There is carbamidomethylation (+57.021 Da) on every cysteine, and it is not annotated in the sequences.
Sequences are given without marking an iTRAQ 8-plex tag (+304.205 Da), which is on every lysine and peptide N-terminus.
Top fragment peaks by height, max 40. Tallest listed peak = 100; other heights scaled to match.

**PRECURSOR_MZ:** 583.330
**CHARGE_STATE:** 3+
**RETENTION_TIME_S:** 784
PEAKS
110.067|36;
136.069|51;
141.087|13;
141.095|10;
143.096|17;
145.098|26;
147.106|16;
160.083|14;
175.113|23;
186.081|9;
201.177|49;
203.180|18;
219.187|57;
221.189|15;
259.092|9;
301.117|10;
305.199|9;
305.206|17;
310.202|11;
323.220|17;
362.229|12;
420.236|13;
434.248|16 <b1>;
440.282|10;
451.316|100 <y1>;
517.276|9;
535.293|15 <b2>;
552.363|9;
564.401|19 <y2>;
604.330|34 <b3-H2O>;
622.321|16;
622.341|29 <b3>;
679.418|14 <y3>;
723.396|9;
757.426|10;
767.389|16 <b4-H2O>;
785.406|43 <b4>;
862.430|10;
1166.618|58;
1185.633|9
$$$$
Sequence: ETSYVNADIK [very strong, 99%]
Modified residues: only the fixed ones; Explained intensity: 33%; Taxon: Arachis hypogaea; Neutral mass: 1746.968 Da; Stretches of unproven order: V5-A7

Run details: This one is from Arachis hypogaea. The sample: run type: fraction series; material: shell; extract: high-pH reversed-phase peptide fraction; itraq channels: mixed treatment conditions. enzyme=trypsin. Instrument | TripleTOF 5600.